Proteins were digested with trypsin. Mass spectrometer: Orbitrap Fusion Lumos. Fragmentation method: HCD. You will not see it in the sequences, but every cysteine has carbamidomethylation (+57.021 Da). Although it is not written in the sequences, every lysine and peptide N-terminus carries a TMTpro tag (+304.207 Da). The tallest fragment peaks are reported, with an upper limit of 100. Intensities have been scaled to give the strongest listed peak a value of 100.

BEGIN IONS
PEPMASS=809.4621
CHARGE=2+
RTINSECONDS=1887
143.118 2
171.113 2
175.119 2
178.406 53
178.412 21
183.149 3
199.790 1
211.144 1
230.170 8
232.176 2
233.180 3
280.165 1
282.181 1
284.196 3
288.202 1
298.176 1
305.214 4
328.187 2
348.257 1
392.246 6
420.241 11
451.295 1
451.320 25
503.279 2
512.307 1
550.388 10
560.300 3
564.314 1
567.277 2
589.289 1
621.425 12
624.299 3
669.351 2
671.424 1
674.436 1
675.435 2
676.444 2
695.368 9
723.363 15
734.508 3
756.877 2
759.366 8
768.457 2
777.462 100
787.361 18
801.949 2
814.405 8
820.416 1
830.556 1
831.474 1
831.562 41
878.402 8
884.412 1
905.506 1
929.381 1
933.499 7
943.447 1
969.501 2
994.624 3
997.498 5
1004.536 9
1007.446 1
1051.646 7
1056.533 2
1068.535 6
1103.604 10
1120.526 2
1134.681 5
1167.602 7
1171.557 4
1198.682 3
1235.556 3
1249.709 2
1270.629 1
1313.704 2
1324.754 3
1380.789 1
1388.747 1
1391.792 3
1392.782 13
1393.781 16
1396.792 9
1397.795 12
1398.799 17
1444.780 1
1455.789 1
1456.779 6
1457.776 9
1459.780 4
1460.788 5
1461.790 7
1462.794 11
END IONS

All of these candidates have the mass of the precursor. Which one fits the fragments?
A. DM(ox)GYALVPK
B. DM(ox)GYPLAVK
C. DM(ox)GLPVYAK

B, i.e. DM(ox)GYPLAVK. Looking at matched b and y ions, we get 10 for A, 16 for B and 9 for C.

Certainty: high, 99%
Fragment annotation: 451.320: y1, 550.388: y2, 621.425: y3, 734.508: y4, 831.562: y5, 994.624: y6, 1051.646: y7, 1198.682: y8, 420.241: b1, 567.277: b2, 624.299: b3, 787.361: b4, 884.412: b5, 997.498: b6, 1068.535: b7, 1167.602: b8, 1134.681: y8-CH4SO, 503.279: b2-CH4SO, 560.300: b3-CH4SO, 723.363: b4-CH4SO, 820.416: b5-CH4SO, 933.499: b6-CH4SO, 1004.536: b7-CH4SO, 1103.604: b8-CH4SO, 392.246: a1, 759.366: a4, 969.501: a6, 777.462: prec-CH4SO^2, 282.181: PLA internal, 284.196: LAV internal, 305.214: cleaved tag